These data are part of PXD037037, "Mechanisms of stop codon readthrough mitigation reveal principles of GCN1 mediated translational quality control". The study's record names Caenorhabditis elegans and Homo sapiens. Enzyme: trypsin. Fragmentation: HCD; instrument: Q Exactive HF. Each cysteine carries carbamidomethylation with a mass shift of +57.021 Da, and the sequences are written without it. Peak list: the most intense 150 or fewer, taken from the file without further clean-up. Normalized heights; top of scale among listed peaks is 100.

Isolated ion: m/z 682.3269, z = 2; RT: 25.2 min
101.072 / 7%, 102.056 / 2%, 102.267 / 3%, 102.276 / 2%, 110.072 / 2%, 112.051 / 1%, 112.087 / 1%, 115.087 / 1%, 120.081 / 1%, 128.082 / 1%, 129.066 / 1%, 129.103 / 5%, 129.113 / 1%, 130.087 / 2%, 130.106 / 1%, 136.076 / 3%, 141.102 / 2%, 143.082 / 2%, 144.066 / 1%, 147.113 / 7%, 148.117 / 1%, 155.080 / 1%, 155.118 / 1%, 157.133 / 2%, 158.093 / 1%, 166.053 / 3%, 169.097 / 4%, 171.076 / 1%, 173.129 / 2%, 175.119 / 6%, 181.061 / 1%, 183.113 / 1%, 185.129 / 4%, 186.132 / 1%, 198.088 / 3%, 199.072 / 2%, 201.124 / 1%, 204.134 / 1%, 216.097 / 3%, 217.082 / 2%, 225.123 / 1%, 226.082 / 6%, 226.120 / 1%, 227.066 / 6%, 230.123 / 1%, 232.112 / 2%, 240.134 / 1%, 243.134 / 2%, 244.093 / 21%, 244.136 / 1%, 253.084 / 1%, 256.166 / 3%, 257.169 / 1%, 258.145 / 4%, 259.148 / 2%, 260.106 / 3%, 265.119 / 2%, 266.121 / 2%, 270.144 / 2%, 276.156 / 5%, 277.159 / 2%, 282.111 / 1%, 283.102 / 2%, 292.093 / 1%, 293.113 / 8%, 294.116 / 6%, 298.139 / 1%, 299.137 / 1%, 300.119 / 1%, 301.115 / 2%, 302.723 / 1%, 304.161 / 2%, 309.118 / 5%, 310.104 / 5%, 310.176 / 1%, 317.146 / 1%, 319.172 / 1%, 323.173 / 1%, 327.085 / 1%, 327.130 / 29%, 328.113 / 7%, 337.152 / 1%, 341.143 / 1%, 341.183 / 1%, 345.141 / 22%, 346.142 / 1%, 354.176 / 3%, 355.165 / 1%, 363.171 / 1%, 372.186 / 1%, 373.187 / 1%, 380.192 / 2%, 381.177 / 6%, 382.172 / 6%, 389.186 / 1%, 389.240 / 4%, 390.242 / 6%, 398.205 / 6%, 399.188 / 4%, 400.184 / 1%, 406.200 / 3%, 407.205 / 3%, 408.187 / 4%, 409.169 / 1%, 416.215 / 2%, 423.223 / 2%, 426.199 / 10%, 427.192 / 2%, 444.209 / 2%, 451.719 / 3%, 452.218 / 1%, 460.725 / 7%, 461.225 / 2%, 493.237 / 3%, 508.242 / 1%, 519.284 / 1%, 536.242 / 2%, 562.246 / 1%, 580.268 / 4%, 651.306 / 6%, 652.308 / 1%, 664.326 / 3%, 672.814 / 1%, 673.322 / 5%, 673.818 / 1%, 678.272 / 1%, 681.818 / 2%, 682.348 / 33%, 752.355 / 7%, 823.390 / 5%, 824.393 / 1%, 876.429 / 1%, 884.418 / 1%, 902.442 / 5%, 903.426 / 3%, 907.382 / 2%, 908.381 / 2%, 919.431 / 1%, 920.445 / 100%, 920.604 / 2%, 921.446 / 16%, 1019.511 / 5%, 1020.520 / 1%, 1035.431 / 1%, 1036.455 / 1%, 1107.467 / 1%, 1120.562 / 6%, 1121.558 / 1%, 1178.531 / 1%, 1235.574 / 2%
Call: QDTVPATASSSGSR
Confidence: 99%
Alternatives: n/a
Mods: none
Calculated monoisotopic mass: 1362.6375 Da
Mass error: +1.3 ppm
Intensity explained: 57%
Bond coverage: 11 of 13
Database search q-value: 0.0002
Protein match: Stomatin-1 (sto-1, Q19200)
Matched peaks: y10 (920.45), b3-H2O (327.13), b3 (345.14), b2 (244.09), y10 iso1 (921.45), b4-H2O (426.20), y10²⁺ (460.73), b3-NH3 (328.11), y8 (752.36), a1 (101.07), y1 (175.12), b2-H2O (226.08), y7 (651.31), y12 (1120.56), b2-NH3 (227.07), y9 (823.39), precursor-H2O²⁺ (673.32), y11 (1019.51), y6 (580.27), int PA (169.10), y10-H2O²⁺ (451.72), y4 (406.20), a2 (216.10), y5 (493.24), int PA-CO (141.10), int PAT (270.14), a4 (416.22), int TV-CO (173.13), b4 (444.21), int DT-H2O (199.07), y10²⁺ iso1 (461.23), int DT (217.08), y10-H2O²⁺ iso1 (452.22), int TV (201.12), int PATA (341.18), b3 iso1 (346.14), y12 iso1 (1121.56), y9 iso1 (824.39), precursor-H2O²⁺ iso1 (673.82), immonium R-NH3 (112.09), y11 iso1 (1020.52), a3 (317.15), int TV-H2O (183.11), immonium R (129.11), y3 (319.17), y7 iso1 (652.31), y1-NH3 (158.09)